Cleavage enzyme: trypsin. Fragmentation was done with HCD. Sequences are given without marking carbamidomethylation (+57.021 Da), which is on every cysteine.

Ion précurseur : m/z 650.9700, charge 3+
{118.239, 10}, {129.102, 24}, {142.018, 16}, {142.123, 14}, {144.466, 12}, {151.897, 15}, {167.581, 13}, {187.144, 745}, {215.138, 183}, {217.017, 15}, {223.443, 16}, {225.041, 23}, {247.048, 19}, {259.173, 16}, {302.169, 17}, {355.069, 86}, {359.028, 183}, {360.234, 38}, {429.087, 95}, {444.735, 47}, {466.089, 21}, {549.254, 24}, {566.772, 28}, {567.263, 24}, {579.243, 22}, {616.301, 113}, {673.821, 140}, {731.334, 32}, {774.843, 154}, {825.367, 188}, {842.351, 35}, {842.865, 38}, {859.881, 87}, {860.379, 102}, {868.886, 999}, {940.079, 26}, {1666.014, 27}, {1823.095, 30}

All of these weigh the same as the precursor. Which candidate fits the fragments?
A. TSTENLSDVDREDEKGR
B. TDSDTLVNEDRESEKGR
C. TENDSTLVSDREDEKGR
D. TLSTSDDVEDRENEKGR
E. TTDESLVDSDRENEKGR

D, peptide TLSTSDDVEDRENEKGR. How many b and y ions does each candidate match? 2 for A, 2 for B, 2 for C, 12 for D and 4 for E.

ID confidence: near certain
What each peak is:
360.23: y3
444.74: y7 2+
566.77: y9 2+
616.30: y10 2+
673.82: y11 2+
731.33: y12 2+
774.84: y13 2+
825.37: y14 2+
868.89: y15 2+
215.14: b2
302.17: b3
860.38: b15 2+
859.88: y15-H2O 2+
187.14: a2